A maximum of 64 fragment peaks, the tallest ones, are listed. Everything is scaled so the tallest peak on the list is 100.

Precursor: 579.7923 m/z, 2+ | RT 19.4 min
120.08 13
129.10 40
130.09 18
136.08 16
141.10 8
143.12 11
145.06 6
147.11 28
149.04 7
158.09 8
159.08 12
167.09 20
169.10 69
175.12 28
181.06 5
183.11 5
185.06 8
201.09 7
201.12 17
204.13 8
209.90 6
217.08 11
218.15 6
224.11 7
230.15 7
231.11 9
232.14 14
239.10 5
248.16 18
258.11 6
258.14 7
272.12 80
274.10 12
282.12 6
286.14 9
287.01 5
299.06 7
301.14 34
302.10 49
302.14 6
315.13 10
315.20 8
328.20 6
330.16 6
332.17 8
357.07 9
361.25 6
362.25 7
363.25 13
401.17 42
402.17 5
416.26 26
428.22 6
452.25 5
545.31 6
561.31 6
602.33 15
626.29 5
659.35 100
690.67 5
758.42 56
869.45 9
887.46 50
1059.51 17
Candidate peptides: {"VD(cam)EVGGEALGR": "strong, 85%"}
Mods: carbamidomethylation on D2
Elemental formula: C47H79N15O19
Calculated mass: 1157.5677 Da
Error: +2.1 ppm
Explained intensity: 52%
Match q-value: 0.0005
Order not fixed by the main ion series: A8-L9
Peaks accounted for:
y_1-NH3 158.09
y_1 175.12
EA internal 201.09
y_2 232.14
GEA internal 258.11
b_2 272.12
D(cam)E-CO internal 274.10
EVG internal 286.14
D(cam)E internal 302.10
GGEA internal 315.13
y_3-NH3 328.20
b_3 401.17
y_4 416.26
y_5 545.31
y_6 602.33
y_7 659.35
y_8 758.42
y_9-H2O 869.45
y_9 887.46
y_10 1059.51

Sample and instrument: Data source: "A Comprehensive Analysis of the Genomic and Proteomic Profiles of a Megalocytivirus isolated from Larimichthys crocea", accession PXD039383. Species of origin: Megalocytivirus sp. Genome sequencing and label-free proteomics of a megalocytivirus strain isolated from large yellow croaker, aimed at cataloguing the viral proteins. One run analyses the supernatant of virus-infected MFF-1 cells and one analyses sucrose-gradient purified virions. The sample: strain: FD201807; material: supernatant of virus-infected cells; genome: OQ475017. Proteolysis: trypsin. Which instrument and fragmentation? Q Exactive HF and HCD.